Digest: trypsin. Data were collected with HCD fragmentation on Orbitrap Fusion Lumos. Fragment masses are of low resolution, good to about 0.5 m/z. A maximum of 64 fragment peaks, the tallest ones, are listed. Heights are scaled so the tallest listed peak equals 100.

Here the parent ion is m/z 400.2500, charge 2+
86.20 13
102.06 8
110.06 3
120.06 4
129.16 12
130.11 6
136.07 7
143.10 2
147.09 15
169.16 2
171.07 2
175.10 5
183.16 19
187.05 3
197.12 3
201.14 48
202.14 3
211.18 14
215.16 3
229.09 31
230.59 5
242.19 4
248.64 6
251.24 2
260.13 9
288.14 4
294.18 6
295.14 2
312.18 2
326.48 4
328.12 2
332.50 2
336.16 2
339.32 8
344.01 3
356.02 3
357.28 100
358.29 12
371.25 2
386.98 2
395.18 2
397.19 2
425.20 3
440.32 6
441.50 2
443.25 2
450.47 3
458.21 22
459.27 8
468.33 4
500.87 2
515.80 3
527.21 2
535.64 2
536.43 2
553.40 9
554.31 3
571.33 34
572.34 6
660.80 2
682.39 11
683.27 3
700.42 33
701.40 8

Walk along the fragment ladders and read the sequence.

The precursor m/z of 400.2500 at charge 2+ translates to a neutral mass of 798.485 Da.

y ions: C-terminus first, starting mass water plus a proton (19.018):
y1 147.09: +128.07 = K/Q
y2 260.13: +113.04 = L/I
y3 357.28: +97.15 = P
y4 458.21: +100.93 = T
y5 571.33: +113.12 = L/I
y6 700.42: +129.09 = E
MH+ - last y ion: 99.07 = V

b series | from N-terminus | start H+ (1.007):
b2 229.09: +228.08 = perhaps D + L/I, or E + V, or M + P, or N + N (order unknown)
b4 443.25: +214.16 = perhaps D + V, or L/I + T (order unknown)
Final b -> MH+ less water: 338.23 = a stretch that the mass alone does not identify

The matching peptide is VELTPLK; 798.485 Da is its calculated mass. Caveat: nothing in these steps tells L from I or K from Q.

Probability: 99%
Annotation: 86.20 [L/I immonium], 129.16 [y1-H2O], 147.09 [y1], 201.14 [a2], 211.18 [b2-H2O], 229.09 [b2], 242.19 [y2-H2O], 260.13 [y2], 357.28 [y3], 358.29 [y3 iso1], 425.20 [b4-H2O], 440.32 [y4-H2O], 441.50 [y4-H2O iso1], 443.25 [b4], 458.21 [y4], 459.27 [y4 iso1], 553.40 [y5-H2O], 571.33 [y5], 572.34 [y5 iso1], 682.39 [y6-H2O], 683.27 [y6-H2O iso1], 700.42 [y6], 701.40 [y6 iso1]